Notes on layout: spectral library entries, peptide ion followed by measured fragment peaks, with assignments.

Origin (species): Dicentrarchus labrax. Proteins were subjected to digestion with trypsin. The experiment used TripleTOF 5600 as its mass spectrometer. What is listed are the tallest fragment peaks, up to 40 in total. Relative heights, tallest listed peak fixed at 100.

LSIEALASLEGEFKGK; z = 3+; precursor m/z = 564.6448
129.104 10 y1-H2O
157.139 6
173.130 27 a2
185.129 8 int AL
201.125 29 b2
204.139 13 y2
215.142 6 int IE-CO
243.136 15 int IE
254.161 13
276.175 8 int FK
296.190 19
314.170 23
332.233 8 y3
385.211 7 int EALA
401.213 12
454.236 10
479.299 23 y4
496.284 16 b5-H2O
497.945 23 y14+++
514.291 10 b5
533.296 10 y10++
558.641 18 prec-H2O+++
589.833 18 y11++
625.344 26 y12++
665.365 49 y6
680.869 8 y13-H2O++
689.870 63 y13++
696.398 8
746.411 96 y14++
767.431 10 b8-H2O
789.921 100 y15++
790.440 7
794.410 40 y7
907.485 16 y8
994.532 32 y9
1065.557 61 y10
1178.644 18 y11
1249.652 11
1378.731 8 y13
1588.808 8
Conf.: 99%

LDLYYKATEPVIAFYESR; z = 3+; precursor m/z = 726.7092
197.127 5 int PV
229.122 5 b2
258.162 5
262.157 5
310.213 5 int PVI
373.160 6
381.253 5
391.199 12 y3
443.225 9 y7++
477.267 6
541.285 9 y9++
554.254 31 y4
597.819 10
640.344 8
647.332 6 b11++
668.331 9 b5
684.283 5
690.349 10
701.320 81 y5
703.879 14 b12++
739.399 10 b13++
756.351 6
772.365 100 y6
837.409 8
849.438 6 b7-H2O
867.434 6 y7-H2O
885.443 83 y7
950.483 5 b8-H2O
966.502 5 y8-H2O
968.515 5 b8
975.502 9 y16++
984.503 15 y8
1079.545 15 b9-H2O
1081.572 35 y9
1097.541 46 b9
1275.670 8 b11-H2O
1293.674 57 b11
1311.683 6 y11
1382.725 6
2177.116 25
Conf.: 99%

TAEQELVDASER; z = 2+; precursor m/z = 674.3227
145.102 13
173.091 13 b2
200.141 11
240.101 13
258.116 9
302.130 14 b3
304.148 7
319.167 9
369.137 20
391.185 13
413.191 7
430.188 13 b4
453.231 9
462.225 54 y4
482.232 9
514.754 7 y9-H2O++
536.745 11
541.216 13 b5-H2O
559.227 31 b5
577.257 83 y5
579.274 9 y10-H2O++
581.295 15
588.291 9 y10++
668.311 6
668.654 23
672.312 9 b6
676.325 100 y6
720.304 7
771.390 25 b7
789.412 71 y7
857.388 9
879.890 11
900.416 7
918.453 74 y8
959.399 7
1029.492 9 y9-NH3
1046.520 58 y9
1157.553 9 y10-H2O
1175.547 43 y10
1334.624 14
Conf.: 99%

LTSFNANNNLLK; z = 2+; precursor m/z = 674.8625
129.103 17 y1-H2O
130.089 19 y1-NH3
136.076 24
197.135 17
215.139 23 b2
216.118 17
235.111 17
260.194 29 y2
284.167 24
398.718 17
421.236 19
453.208 17
499.768 19
500.763 36
518.747 30
560.760 23
578.766 49
596.700 23
601.370 24 y5
617.288 29 b6-NH3
655.099 30
666.338 19
715.413 24 y6
786.438 62 y7
824.421 34
827.437 43
828.395 17
886.924 17
900.500 99 y8
920.451 17
930.427 17
1033.454 17
1047.576 56 y9
1064.552 66
1086.421 23
1106.538 19
1134.586 100 y10
1176.617 19
1211.607 30
1308.684 39
Conf.: 99%

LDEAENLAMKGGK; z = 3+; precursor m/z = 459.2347
129.084 14
183.109 9
200.111 9
229.122 12 b2
245.070 15
275.176 9
346.207 16
363.032 15
379.945 18
380.831 33
380.974 43
381.061 48
389.245 14 y4
400.232 15
474.260 11 y9++
509.769 31 y10++
548.308 37
574.290 49 y11++
588.335 18
591.813 9
623.843 9
631.801 100 y12++
632.321 11
652.389 8
652.849 8
672.272 17 b6
675.360 11
704.403 31 y7
728.367 9
818.439 11 y8
827.413 30
947.521 14
1018.522 6 y10
1296.688 21
Conf.: 99%